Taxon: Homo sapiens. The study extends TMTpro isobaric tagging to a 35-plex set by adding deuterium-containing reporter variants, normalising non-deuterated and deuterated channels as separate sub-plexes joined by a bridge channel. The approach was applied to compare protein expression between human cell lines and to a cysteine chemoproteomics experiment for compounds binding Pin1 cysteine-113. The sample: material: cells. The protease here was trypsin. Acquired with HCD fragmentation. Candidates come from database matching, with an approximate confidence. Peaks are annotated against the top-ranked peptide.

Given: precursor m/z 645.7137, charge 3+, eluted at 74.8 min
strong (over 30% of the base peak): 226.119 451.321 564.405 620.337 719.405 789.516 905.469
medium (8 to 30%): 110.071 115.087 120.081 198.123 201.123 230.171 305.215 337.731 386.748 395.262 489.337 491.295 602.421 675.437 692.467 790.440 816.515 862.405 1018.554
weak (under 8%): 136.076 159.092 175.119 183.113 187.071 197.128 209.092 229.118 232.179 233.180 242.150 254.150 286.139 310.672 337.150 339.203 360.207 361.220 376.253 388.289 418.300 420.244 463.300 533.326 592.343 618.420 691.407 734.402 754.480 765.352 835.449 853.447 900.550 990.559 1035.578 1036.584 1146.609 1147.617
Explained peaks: [(451.321, "y1+"), (564.405, "y2+"), (692.467, "y3+"), (789.516, "y4+"), (395.262, "y4++"), (491.295, "b1+"), (620.337, "b2+"), (719.405, "b3+"), (790.440, "b4+"), (905.469, "b5+"), (1018.554, "b6+"), (1146.609, "b7+"), (675.437, "y3-NH3+"), (386.748, "y4-NH3++"), (900.550, "y5-NH3+"), (463.300, "a1+"), (592.343, "a2+"), (691.407, "a3+"), (990.559, "a6+"), (187.071, "AD internal"), (198.123, "QP-CO internal"), (201.123, "EV-CO internal"), (226.119, "QP internal"), (229.118, "EV internal"), (242.150, "LQ internal"), (286.139, "VAD internal"), (339.203, "LQP internal"), (159.092, "Imm-W"), (305.215, "whole tag"), (1147.617, "b7+ iso1")]
Rank 1: [TMTpro]-WEVADLQPQLK[TMTpro] (near certain, 99%)
Modified residues: a TMTpro tag on the N-terminus and a TMTpro tag on K11 | Elemental formula: C77[13C]14H145N17[15N]4O24 | Calculated mass: 1934.1122 Da | Matched intensity: 75% | Cleavages seen: 10 of 10 | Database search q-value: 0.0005 | From protein: Cytochrome b-c1 complex subunit 2, mitochondrial (UQCRC2, P22695) | Species: Homo sapiens | Observed mass: 1934.119 Da